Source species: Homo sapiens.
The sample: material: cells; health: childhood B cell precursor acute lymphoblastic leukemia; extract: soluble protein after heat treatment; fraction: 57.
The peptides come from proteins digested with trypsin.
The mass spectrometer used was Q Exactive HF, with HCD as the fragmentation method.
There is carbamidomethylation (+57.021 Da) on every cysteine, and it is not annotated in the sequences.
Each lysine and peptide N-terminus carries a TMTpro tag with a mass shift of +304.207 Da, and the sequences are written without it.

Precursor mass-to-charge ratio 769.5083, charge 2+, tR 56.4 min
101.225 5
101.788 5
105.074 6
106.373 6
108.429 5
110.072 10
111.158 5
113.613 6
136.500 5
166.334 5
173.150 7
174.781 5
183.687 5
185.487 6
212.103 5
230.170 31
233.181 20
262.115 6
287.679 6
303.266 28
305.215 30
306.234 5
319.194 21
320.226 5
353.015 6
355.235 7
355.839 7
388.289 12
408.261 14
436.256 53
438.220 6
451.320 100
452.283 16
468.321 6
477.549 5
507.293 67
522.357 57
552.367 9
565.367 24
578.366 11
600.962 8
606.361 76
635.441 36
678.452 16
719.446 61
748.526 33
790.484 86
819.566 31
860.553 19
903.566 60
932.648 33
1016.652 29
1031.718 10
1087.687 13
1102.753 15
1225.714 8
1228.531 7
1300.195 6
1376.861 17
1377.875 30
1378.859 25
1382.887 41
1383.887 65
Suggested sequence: MAVLALLAK
Estimated probability: 99%
Alternative assignments: n/a
Theoretical neutral mass: 1536.9923 Da | Matched intensity: 60% | Bonds covered: 8 of 8 | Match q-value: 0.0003 | Source protein: DNA-dependent protein kinase catalytic subunit (PRKDC, P78527) | Location: 1643-1651 | Measured neutral mass: 1537.002 Da
Annotated peaks: 451.32 y_1 +K, 522.36 y_2 +A, 635.44 y_3 +L, 748.53 y_4 +L, 819.57 y_5 +A, 932.65 y_6 +L, 1031.72 y_7 +V, 1102.75 y_8 +A, 436.26 b_1 +M, 507.29 b_2 +A, 606.36 b_3 +V, 719.45 b_4 +L, 790.48 b_5 +A, 903.57 b_6 +L, 1016.65 b_7 +L, 1087.69 b_8 +A, 408.26 a_1, 578.37 a_3, 355.24 internal-AVLA, 305.22 intact tag